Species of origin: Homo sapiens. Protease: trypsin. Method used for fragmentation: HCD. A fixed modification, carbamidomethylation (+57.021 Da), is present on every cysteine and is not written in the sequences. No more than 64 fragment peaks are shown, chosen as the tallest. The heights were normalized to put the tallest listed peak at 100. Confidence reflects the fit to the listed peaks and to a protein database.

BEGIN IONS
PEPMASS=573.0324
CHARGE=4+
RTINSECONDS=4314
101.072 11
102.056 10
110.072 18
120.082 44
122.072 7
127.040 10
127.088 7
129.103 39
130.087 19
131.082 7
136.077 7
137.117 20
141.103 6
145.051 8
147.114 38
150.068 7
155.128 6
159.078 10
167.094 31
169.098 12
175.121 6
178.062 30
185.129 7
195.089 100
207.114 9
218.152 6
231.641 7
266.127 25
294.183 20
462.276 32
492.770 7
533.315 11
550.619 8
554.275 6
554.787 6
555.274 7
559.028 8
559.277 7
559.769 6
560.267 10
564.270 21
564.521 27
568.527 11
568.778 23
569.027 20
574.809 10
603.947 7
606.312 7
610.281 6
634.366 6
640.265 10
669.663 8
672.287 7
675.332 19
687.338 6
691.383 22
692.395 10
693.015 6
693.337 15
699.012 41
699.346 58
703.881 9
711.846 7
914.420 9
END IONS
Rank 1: GHAGTTDNEKRSESQGTAPAFK (0.90)
Modified residues: none
Molecular formula: C94H149N31O36
Theoretical neutral mass: 2288.0782 Da
Precursor neutral mass: 2288.100 Da
Residues whose order the peaks leave open: G1-H2, G4-D7, N8-E9, K10-Q15, P19-A20
Assigned peaks:
mz,ion
147.11,y1
294.18,y2
462.28,y4
231.64,y4^2
533.32,y5
634.37,y6
691.38,y7
703.88,y13^2
550.62,y15^3
675.33,y19^3
699.01,y20^3
195.09,b2
266.13,b3
914.42,b18^2
129.10,y1-18
130.09,y1-17
167.09,a2
568.53,parent-18^4
568.78,parent-17^4
131.08,int GT-28
141.10,int AP-28
159.08,int GT
169.10,int AP
101.07,imm Q
102.06,imm E
110.07,imm H
120.08,imm F
569.03,parent-17^4 isotope
699.35,y20^3 isotope